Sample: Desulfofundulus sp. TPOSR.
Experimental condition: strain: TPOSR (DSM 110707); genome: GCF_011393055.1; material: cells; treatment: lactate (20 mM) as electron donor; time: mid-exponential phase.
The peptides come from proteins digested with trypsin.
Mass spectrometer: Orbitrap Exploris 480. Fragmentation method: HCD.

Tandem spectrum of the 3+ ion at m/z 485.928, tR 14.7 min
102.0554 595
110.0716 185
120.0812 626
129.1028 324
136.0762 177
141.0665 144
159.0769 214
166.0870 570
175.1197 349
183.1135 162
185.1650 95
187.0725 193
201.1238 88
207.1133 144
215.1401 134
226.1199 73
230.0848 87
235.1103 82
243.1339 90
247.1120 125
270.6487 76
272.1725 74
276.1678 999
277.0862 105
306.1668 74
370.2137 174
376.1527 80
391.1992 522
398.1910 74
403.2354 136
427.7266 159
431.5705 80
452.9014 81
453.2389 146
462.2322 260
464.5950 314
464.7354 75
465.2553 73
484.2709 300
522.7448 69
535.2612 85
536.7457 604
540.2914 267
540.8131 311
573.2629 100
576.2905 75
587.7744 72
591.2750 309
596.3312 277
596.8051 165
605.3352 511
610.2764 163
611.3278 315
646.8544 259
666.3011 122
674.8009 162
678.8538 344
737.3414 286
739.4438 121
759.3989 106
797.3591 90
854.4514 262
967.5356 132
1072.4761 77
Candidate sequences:
- VM[+15.9949]ELLDKAHVER: near certain, 99%
Modified residues: oxidation on M2; Chemical formula: C62H106N18O20S; Cleavages seen: 10 of 11; From protein: Hydroxylamine reductase (hcp, A0A1M6IQ41); Stretches of unproven order: V10-E11
Fragment matches: 102.0554 -> immonium E, 110.0716 -> immonium H, 175.1197 -> y1, 183.1135 -> b2-CH4SO, 247.1120 -> b2, 270.6487 -> y4++, 306.1668 -> y5++, 370.2137 -> y6++, 376.1527 -> b3, 403.2354 -> y3, 427.7266 -> y7++, 452.9014 -> y11+++, 464.5950 -> precursor-CH4SO+++, 484.2709 -> y8++, 540.2914 -> y4, 540.8131 -> y9++, 596.3312 -> y10-H2O++, 605.3352 -> y10++, 611.3278 -> y5, 646.8544 -> y11-CH4SO++, 678.8538 -> y11++, 854.4514 -> y7, 967.5356 -> y8